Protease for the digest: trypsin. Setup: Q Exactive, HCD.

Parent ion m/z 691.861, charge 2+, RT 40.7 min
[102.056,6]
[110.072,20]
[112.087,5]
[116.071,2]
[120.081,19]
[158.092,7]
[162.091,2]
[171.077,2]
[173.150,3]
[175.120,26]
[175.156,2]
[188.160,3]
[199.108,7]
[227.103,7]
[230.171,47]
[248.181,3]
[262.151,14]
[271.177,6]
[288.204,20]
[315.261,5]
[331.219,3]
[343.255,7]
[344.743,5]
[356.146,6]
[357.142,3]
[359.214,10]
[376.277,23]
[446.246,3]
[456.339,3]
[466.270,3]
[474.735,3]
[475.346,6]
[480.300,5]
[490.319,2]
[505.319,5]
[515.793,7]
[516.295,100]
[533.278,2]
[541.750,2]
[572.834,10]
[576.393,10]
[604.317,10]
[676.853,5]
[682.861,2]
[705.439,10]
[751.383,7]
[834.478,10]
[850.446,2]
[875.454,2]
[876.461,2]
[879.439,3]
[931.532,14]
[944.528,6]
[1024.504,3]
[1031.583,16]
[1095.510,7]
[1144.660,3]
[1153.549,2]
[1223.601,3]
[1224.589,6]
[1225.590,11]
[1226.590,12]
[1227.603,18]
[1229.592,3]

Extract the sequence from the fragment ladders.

The uncharged mass of the precursor at m/z 691.861 (2+) is 1381.707 Da.

Here is the y series, read from the C-terminus and starting from water plus a proton (19.018):
y1 175.120: +156.102 = R
y2 288.204: +113.084 = L/I
y? 850.446: +562.242 = a stretch that the mass alone does not identify
y? 1024.504: +174.058 = maybe S + S
Step from the last y ion to MH+: 358.21 = E with the terminal +229.16

b-ion series, N-terminus onward, starting at 1.007 (a proton):
b1 359.214: +358.207 = E with the terminal +229.16
b2 446.246: +87.032 = S
b3 533.278: +87.032 = S
b4 604.317: +71.039 = A
b5 751.383: +147.066 = F
b6 879.439: +128.056 = Q
b8 1095.510: +216.071 = a mass that would fit D + T, or E + S
Whole peptide (MH+, less water) minus the last b ion: 269.19 = a mass that would fit L/I + R

Sequence with mass gaps: [+229.1629]-ESSAFQ[216.071 Da]LR. Read L as L or I.

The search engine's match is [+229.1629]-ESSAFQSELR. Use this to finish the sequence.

216.071 Da is SE, whose residues add up to 216.075.
Calculated mass 1381.704 Da; observed 1381.707 Da.

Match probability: 0.99
Peak labels:
102.056  immonium E
112.087  immonium R-NH3
120.081  immonium F
158.092  y1-NH3
175.120  y1
230.171  tag ion
271.177  y2-NH3
288.204  y2
331.219  a1
359.214  b1
446.246  b2
533.278  b3
604.317  b4
682.861  parent-H2O++
751.383  b5
850.446  y7
879.439  b6
1024.504  y9
1095.510  b8